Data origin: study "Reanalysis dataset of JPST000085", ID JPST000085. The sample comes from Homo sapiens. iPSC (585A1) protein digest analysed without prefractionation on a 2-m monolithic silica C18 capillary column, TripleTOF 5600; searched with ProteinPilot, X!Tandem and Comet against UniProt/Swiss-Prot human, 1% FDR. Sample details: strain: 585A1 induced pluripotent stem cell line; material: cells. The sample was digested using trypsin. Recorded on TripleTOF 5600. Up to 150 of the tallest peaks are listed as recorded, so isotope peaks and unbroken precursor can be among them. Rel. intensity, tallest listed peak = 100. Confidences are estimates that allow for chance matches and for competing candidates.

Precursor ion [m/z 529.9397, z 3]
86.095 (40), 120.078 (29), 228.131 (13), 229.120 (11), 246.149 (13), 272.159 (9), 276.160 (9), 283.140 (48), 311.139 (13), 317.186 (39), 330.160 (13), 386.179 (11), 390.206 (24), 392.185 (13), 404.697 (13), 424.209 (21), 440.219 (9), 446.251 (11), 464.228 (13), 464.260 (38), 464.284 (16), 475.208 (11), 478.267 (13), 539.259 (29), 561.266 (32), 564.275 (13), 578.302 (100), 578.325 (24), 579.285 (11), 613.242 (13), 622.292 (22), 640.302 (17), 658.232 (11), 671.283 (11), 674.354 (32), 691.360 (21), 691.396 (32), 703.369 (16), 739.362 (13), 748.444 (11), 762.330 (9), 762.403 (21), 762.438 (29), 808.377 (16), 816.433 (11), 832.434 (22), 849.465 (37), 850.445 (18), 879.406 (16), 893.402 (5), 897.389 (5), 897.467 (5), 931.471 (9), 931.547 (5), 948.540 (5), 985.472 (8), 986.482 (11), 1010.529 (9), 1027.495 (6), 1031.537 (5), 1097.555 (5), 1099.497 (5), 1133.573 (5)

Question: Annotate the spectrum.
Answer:
mz,ion
578.302,y5
283.140,a2
86.095,imm(L/I)
464.260,y4
849.465,y8
691.396,y6
674.354,y6-NH3
762.438,y7
539.259,b4
832.434,y8-NH3
622.292,b5-H2O
640.302,b5
808.377,b7-H2O
739.362,b6
311.139,b2
392.185,YLD internal
229.120,LD internal
446.251,y4-H2O
1010.529,b9
948.540,y9

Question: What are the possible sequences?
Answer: FYLDTVSALNFAAR
Certainty: near certain, 99%